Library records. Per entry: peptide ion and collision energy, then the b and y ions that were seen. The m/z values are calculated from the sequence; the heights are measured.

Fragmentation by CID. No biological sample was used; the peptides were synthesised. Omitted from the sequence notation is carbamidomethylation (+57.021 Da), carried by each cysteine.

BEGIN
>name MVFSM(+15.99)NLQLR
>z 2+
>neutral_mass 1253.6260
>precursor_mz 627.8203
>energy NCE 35
175.12 ... 1 [y1]
231.12 ... 6 [b2]
288.20 ... 9 [y2]
322.20 ... 1 [y5(2+)]
378.18 ... 4 [b3]
395.72 ... 2 [y6(2+)]
416.26 ... 8 [y3]
439.23 ... 1 [y7(2+)]
465.22 ... 8 [b4]
512.77 ... 100 [y8(2+)]
529.35 ... 5 [y4]
562.30 ... 8 [y9(2+)]
612.25 ... 16 [b5]
643.39 ... 9 [y5]
726.29 ... 3 [b6]
790.42 ... 12 [y6]
839.38 ... 7 [b7]
877.46 ... 16 [y7]
967.44 ... 2 [b8]
1024.52 ... 22 [y8]
1080.52 ... 3 [b9]
1123.59 ... 1 [y9]
END

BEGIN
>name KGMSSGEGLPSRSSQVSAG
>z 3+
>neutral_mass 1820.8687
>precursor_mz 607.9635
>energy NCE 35
186.12 ... 1 [b2]
234.11 ... 6 [y3]
246.12 ... 1 [b5(2+)]
317.16 ... 1 [b3]
333.18 ... 6 [y4]
339.15 ... 1 [b7(2+)]
396.20 ... 1 [y8(2+)]
404.20 ... 1 [b4]
424.20 ... 12 [b9(2+)]
439.72 ... 1 [y9(2+)]
461.24 ... 2 [y5]
472.73 ... 2 [b10(2+)]
488.25 ... 20 [y10(2+)]
491.23 ... 3 [b5]
516.24 ... 3 [b11(2+)]
544.79 ... 6 [y11(2+)]
548.25 ... 5 [b6]
548.27 ... 5 [y6]
573.30 ... 3 [y12(2+)]
594.30 ... 4 [b12(2+)]
635.30 ... 2 [y7]
637.81 ... 2 [b13(2+)]
637.82 ... 2 [y13(2+)]
666.33 ... 1 [y14(2+)]
677.29 ... 1 [b7]
681.33 ... 6 [b14(2+)]
734.31 ... 8 [b8]
745.36 ... 50 [b15(2+)]
753.36 ... 2 [y16(2+)]
791.40 ... 2 [y8]
794.89 ... 100 [b16(2+)]
818.88 ... 2 [y17(2+)]
838.41 ... 85 [b17(2+)]
847.39 ... 30 [y18(2+)]
847.40 ... 30 [b9]
873.93 ... 2 [b18(2+)]
878.43 ... 1 [y9]
944.45 ... 1 [b10]
975.49 ... 6 [y10]
1031.48 ... 1 [b11]
1088.57 ... 1 [y11]
1145.59 ... 1 [y12]
1274.62 ... 1 [b13]
1274.63 ... 1 [y13]
END

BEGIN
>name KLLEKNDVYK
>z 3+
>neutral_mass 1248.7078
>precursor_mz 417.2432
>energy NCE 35
147.11 ... 5 [y1]
205.13 ... 1 [y3(2+)]
242.19 ... 2 [b2]
306.71 ... 1 [b5(2+)]
310.18 ... 10 [y2]
319.66 ... 6 [y5(2+)]
355.27 ... 6 [b3]
363.73 ... 1 [b6(2+)]
383.71 ... 8 [y6(2+)]
409.24 ... 16 [y3]
421.24 ... 1 [b7(2+)]
448.23 ... 8 [y7(2+)]
470.78 ... 4 [b8(2+)]
484.31 ... 5 [b4]
504.77 ... 53 [y8(2+)]
524.27 ... 11 [y4]
552.31 ... 20 [b9(2+)]
561.31 ... 100 [y9(2+)]
612.41 ... 7 [b5]
638.31 ... 13 [y5]
726.45 ... 1 [b6]
766.41 ... 3 [y6]
841.48 ... 1 [b7]
895.45 ... 3 [y7]
940.55 ... 1 [b8]
1008.54 ... 1 [y8]
END

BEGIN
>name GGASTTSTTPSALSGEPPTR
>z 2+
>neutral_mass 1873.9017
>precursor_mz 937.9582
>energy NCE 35
273.12 ... 1 [b4]
276.17 ... 1 [y2]
373.22 ... 1 [y3]
374.17 ... 1 [b5]
470.27 ... 45 [y4]
475.21 ... 1 [b6]
507.76 ... 1 [y10(2+)]
556.29 ... 1 [y11(2+)]
562.25 ... 1 [b7]
599.31 ... 1 [y5]
606.81 ... 1 [y12(2+)]
656.34 ... 9 [y6]
657.34 ... 2 [y13(2+)]
663.29 ... 2 [b8]
700.85 ... 1 [y14(2+)]
743.37 ... 19 [y7]
751.38 ... 2 [y15(2+)]
764.34 ... 6 [b9]
801.90 ... 1 [y16(2+)]
845.42 ... 2 [y17(2+)]
856.45 ... 10 [y8]
861.39 ... 1 [b10]
909.45 ... 1 [y19(2+)]
927.49 ... 4 [y9]
948.43 ... 1 [b11]
1014.52 ... 2 [y10]
1019.46 ... 2 [b12]
1111.57 ... 100 [y11]
1132.55 ... 5 [b13]
1212.62 ... 28 [y12]
1219.58 ... 3 [b14]
1276.60 ... 1 [b15]
1313.67 ... 14 [y13]
1400.70 ... 14 [y14]
1405.64 ... 36 [b16]
1501.75 ... 5 [y15]
1502.70 ... 1 [b17]
1599.75 ... 1 [b18]
1602.80 ... 1 [y16]
1700.80 ... 1 [b19]
END

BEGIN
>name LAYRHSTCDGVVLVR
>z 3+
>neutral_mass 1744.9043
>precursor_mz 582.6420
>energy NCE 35
175.12 ... 4 [y1]
185.13 ... 3 [b2]
194.14 ... 1 [y3(2+)]
274.19 ... 5 [y2]
293.21 ... 1 [y5(2+)]
321.18 ... 7 [b5(2+)]
348.19 ... 3 [b3]
364.70 ... 11 [b6(2+)]
379.23 ... 1 [y7(2+)]
387.27 ... 25 [y3]
415.22 ... 8 [b7(2+)]
459.25 ... 15 [y8(2+)]
486.34 ... 100 [y4]
495.23 ... 17 [b8(2+)]
504.29 ... 13 [b4]
509.77 ... 18 [y9(2+)]
552.75 ... 94 [b9(2+)]
553.29 ... 94 [y10(2+)]
585.41 ... 1 [y5]
621.82 ... 16 [y11(2+)]
630.79 ... 76 [b11(2+)]
641.35 ... 30 [b5]
642.43 ... 72 [y6]
680.33 ... 32 [b12(2+)]
699.87 ... 12 [y12(2+)]
728.38 ... 14 [b6]
736.87 ... 16 [b13(2+)]
757.46 ... 42 [y7]
781.40 ... 92 [y13(2+)]
786.40 ... 13 [b14(2+)]
816.92 ... 36 [y14(2+)]
829.43 ... 12 [b7]
917.49 ... 32 [y8]
989.46 ... 1 [b8]
1018.53 ... 10 [y9]
1104.49 ... 1 [b9]
1105.57 ... 2 [y10]
1161.51 ... 1 [b10]
1242.63 ... 1 [y11]
1260.58 ... 1 [b11]
1359.65 ... 1 [b12]
END

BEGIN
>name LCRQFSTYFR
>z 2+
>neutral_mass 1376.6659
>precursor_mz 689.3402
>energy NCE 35
274.12 ... 24 [b2]
322.19 ... 15 [y2]
337.17 ... 2 [y5(2+)]
353.18 ... 2 [b5(2+)]
396.69 ... 4 [b6(2+)]
410.70 ... 1 [y6(2+)]
430.22 ... 51 [b3]
447.22 ... 11 [b7(2+)]
474.73 ... 3 [y7(2+)]
485.25 ... 28 [y3]
528.75 ... 7 [b8(2+)]
552.78 ... 46 [y8(2+)]
558.28 ... 24 [b4]
586.30 ... 33 [y4]
602.28 ... 18 [b9(2+)]
632.80 ... 22 [y9(2+)]
673.33 ... 100 [y5]
705.35 ... 22 [b5]
792.38 ... 21 [b6]
820.40 ... 81 [y6]
893.43 ... 30 [b7]
948.46 ... 98 [y7]
1056.49 ... 55 [b8]
1104.56 ... 3 [y8]
1203.56 ... 74 [b9]
1264.59 ... 1 [y9]
END

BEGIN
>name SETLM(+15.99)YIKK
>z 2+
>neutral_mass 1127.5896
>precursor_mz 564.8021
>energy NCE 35
217.08 ... 19 [b2]
275.21 ... 11 [y2]
276.18 ... 1 [y4(2+)]
318.13 ... 11 [b3]
349.70 ... 1 [y5(2+)]
388.29 ... 4 [y3]
406.24 ... 2 [y6(2+)]
431.21 ... 3 [b4]
456.76 ... 100 [y7(2+)]
491.75 ... 2 [b8(2+)]
521.29 ... 8 [y8(2+)]
551.36 ... 19 [y4]
578.25 ... 2 [b5]
698.39 ... 28 [y5]
741.31 ... 7 [b6]
811.47 ... 27 [y6]
854.40 ... 15 [b7]
912.52 ... 58 [y7]
982.49 ... 3 [b8]
1041.56 ... 1 [y8]
END

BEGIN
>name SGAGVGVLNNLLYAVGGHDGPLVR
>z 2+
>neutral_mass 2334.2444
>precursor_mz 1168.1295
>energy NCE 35
372.19 ... 1 [b5]
387.27 ... 1 [y3]
429.21 ... 1 [b6]
484.32 ... 4 [y4]
528.28 ... 2 [b7]
541.35 ... 65 [y5]
641.36 ... 3 [b8]
656.37 ... 11 [y6]
677.37 ... 1 [y13(2+)]
755.40 ... 4 [b9]
793.43 ... 8 [y7]
840.45 ... 5 [b18(2+)]
850.45 ... 19 [y8]
869.45 ... 5 [b10]
897.96 ... 4 [b19(2+)]
904.49 ... 12 [y17(2+)]
907.47 ... 100 [y9]
926.47 ... 2 [b20(2+)]
954.03 ... 6 [y18(2+)]
982.53 ... 35 [b11]
982.54 ... 35 [y19(2+)]
1006.54 ... 38 [y10]
1031.54 ... 2 [b22(2+)]
1032.07 ... 8 [y20(2+)]
1060.58 ... 29 [y21(2+)]
1077.58 ... 64 [y11]
1095.62 ... 10 [b12]
1096.10 ... 19 [y22(2+)]
1124.61 ... 11 [y23(2+)]
1240.64 ... 55 [y12]
1258.68 ... 7 [b13]
1329.72 ... 7 [b14]
1353.73 ... 31 [y13]
1428.78 ... 14 [b15]
1466.81 ... 12 [y14]
1485.81 ... 13 [b16]
1542.83 ... 2 [b17]
1580.85 ... 13 [y15]
1679.89 ... 7 [b18]
1694.90 ... 15 [y16]
1794.91 ... 29 [b19]
1807.98 ... 11 [y17]
1851.93 ... 2 [b20]
1907.05 ... 1 [y18]
1948.99 ... 1 [b21]
1964.07 ... 4 [y19]
END

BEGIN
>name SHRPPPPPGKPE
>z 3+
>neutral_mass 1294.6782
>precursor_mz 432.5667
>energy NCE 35
148.06 ... 1 [y1]
187.11 ... 1 [y3(2+)]
191.10 ... 1 [b3(2+)]
215.62 ... 1 [y4(2+)]
225.10 ... 6 [b2]
239.63 ... 2 [b4(2+)]
245.11 ... 7 [y2]
264.14 ... 1 [y5(2+)]
288.16 ... 32 [b5(2+)]
312.67 ... 4 [y6(2+)]
336.68 ... 100 [b6(2+)]
361.20 ... 5 [y7(2+)]
373.21 ... 1 [y3]
381.20 ... 7 [b3]
385.21 ... 42 [b7(2+)]
409.72 ... 2 [y8(2+)]
433.74 ... 1 [b8(2+)]
458.25 ... 12 [y9(2+)]
462.25 ... 1 [b9(2+)]
478.25 ... 3 [b4]
526.29 ... 3 [b10(2+)]
527.28 ... 45 [y5]
536.30 ... 14 [y10(2+)]
575.30 ... 1 [b5]
604.83 ... 1 [y11(2+)]
624.34 ... 33 [y6]
672.36 ... 2 [b6]
721.39 ... 4 [y7]
769.41 ... 1 [b7]
818.44 ... 1 [y8]
915.49 ... 1 [y9]
923.48 ... 1 [b9]
END

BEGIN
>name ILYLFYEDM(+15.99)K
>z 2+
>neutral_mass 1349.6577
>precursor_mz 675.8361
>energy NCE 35
227.18 ... 18 [b2]
294.15 ... 8 [y2]
390.24 ... 41 [b3]
409.18 ... 14 [y3]
481.22 ... 1 [y7(2+)]
503.32 ... 22 [b4]
538.22 ... 24 [y4]
562.75 ... 33 [y8(2+)]
619.29 ... 4 [y9(2+)]
650.39 ... 34 [b5]
701.28 ... 67 [y5]
813.45 ... 18 [b6]
848.35 ... 100 [y6]
942.50 ... 13 [b7]
961.43 ... 46 [y7]
1057.52 ... 7 [b8]
1124.50 ... 90 [y8]
1204.56 ... 6 [b9]
1237.58 ... 4 [y9]
END

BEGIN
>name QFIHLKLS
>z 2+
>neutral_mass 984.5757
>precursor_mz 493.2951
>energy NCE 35
219.13 ... 27 [y2]
263.64 ... 1 [b4(2+)]
276.13 ... 12 [b2]
299.19 ... 8 [y5(2+)]
347.23 ... 29 [y3]
355.73 ... 4 [y6(2+)]
384.23 ... 14 [b6(2+)]
389.22 ... 14 [b3]
429.27 ... 7 [y7(2+)]
440.77 ... 100 [b7(2+)]
460.31 ... 27 [y4]
526.28 ... 8 [b4]
597.37 ... 33 [y5]
639.36 ... 15 [b5]
710.46 ... 36 [y6]
767.46 ... 25 [b6]
857.52 ... 2 [y7]
880.54 ... 2 [b7]
END